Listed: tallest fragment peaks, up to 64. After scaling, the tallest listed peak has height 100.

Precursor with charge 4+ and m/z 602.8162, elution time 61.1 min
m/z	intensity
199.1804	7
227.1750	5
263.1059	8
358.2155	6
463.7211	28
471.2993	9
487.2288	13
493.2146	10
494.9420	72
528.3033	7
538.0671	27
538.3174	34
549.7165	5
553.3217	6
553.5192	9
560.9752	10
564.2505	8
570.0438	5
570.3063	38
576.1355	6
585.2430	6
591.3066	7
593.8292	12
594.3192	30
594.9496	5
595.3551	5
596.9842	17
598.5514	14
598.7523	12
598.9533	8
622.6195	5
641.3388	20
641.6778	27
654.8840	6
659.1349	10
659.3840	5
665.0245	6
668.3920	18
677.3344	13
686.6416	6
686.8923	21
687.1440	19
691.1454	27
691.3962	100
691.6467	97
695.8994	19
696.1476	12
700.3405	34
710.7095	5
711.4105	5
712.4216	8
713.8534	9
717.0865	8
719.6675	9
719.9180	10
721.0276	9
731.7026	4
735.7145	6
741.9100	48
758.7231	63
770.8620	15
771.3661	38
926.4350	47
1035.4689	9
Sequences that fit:
1. LKDILRPPPTGFM[Oxidation]PENVAHPY: high
Modifications: oxidation on M13 | Calculated mass: 2407.2358 Da | Mass error: -0.1 ppm | Cleavages seen: 6 of 20 | Observed mass: 2407.236 Da | Residues whose order the peaks leave open: L1-F12, P14-E15, N16-V17, P20-Y21
Fragment ions: 487.2288 (y(4)); 700.3405 (y(6)); 926.4350 (y(8)); 463.7211 (y(8) 2+); 668.3920 (b(12) 2+); 741.9100 (b(13) 2+); 494.9420 (b(13) 3+); 570.3063 (b(15) 3+); 641.3388 (b(17) 3+); 665.0245 (b(18) 3+); 710.7095 (b(19) 3+); 659.3840 (b(12)-H2O 2+); 641.6778 (b(17) 3+ 13C)

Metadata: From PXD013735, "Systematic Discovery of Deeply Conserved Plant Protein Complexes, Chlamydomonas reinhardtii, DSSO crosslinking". The specimen is from Chlamydomonas reinhardtii. Recorded for this sample: run type: fraction series; strain: UTEX 90; material: whole-cell native extract; treatment: DSSO crosslinking (0.5 mM, 1 hour); extract: size exclusion chromatography fraction of native extract; fraction: SEC fraction 6. Cleaved with chymotrypsin. How were the spectra acquired? On Orbitrap Fusion Lumos, using CID.